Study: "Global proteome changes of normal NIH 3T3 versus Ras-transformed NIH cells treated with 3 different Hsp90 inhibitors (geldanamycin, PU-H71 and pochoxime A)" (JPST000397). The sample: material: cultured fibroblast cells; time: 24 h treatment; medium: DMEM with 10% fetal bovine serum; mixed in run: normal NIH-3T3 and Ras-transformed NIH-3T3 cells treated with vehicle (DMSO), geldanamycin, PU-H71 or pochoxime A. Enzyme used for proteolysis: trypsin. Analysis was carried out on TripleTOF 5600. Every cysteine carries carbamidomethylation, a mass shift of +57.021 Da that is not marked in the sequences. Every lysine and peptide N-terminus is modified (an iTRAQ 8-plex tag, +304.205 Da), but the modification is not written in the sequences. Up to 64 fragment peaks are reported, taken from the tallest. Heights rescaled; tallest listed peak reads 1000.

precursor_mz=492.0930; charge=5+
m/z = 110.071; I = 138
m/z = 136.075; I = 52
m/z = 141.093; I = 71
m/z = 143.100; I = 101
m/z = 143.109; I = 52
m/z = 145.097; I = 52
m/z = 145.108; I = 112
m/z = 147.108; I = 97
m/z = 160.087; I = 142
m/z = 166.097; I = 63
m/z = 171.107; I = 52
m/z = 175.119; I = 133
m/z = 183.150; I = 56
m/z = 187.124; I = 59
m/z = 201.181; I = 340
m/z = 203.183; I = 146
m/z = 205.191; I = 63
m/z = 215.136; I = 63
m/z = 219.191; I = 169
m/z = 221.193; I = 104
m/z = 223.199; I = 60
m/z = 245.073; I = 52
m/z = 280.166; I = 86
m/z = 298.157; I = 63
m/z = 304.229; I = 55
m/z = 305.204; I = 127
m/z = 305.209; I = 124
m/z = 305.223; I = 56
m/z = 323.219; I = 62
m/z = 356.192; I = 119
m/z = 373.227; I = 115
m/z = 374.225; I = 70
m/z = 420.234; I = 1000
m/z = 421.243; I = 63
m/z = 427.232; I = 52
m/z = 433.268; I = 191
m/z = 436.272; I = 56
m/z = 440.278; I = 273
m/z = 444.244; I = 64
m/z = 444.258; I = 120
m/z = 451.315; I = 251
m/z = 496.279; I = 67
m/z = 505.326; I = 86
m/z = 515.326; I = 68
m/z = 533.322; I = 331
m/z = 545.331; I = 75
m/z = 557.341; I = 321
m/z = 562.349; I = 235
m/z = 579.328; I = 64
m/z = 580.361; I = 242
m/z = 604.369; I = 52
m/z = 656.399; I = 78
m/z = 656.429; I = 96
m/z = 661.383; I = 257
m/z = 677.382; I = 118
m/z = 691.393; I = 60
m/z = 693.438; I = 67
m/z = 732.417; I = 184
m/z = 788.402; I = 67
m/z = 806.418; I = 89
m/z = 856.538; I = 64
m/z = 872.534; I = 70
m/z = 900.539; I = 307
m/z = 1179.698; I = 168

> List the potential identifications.
DLAGALDEKELIEK
Confidence: high

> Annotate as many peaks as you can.
b1 420.234, y1 451.315, a2 505.326, b2 533.322, y2-H2O 562.349, y2 580.361, b3 604.369, b4 661.383, int. EKE 691.393, y3 693.438, b5 732.417, int. DEKE 806.418